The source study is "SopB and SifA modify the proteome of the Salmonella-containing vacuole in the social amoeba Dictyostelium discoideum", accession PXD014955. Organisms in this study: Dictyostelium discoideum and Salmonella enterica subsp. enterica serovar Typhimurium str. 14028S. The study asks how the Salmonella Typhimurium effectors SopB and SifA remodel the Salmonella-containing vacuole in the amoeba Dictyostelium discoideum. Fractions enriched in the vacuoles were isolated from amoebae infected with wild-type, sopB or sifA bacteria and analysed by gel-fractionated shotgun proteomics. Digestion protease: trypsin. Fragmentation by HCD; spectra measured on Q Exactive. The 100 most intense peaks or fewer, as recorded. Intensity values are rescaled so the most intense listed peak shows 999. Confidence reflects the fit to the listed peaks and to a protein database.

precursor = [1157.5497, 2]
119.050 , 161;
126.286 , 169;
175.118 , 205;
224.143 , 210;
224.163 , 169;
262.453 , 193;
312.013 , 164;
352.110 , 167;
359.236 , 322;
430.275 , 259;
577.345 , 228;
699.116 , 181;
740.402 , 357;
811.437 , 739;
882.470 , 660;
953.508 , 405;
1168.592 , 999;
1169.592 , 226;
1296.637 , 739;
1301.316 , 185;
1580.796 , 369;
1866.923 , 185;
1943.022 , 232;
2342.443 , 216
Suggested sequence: SVSTDDEGNLQNTAAAYFALAR
Confidence in the match: fairly high, 90%
PTMs: none
Molecular formula: C98H152N28O37
Protein: Dolichyl-diphosphooligosaccharide--protein glycosyltransferase subunit swp1 (swp1, Q54HG9)
Location: 195-216
Organism: Dictyostelium discoideum
Order not fixed by the main ion series: S1-E7, G8-L10, N12-T13, L20-A21
Explained peaks: 175.12 -> y1, 359.24 -> y3, 430.28 -> y4, 577.35 -> y5, 740.40 -> y6, 811.44 -> y7, 882.47 -> y8, 953.51 -> y9, 1168.59 -> y11, 1169.59 -> y11 iso1, 1296.64 -> y12, 1580.80 -> y15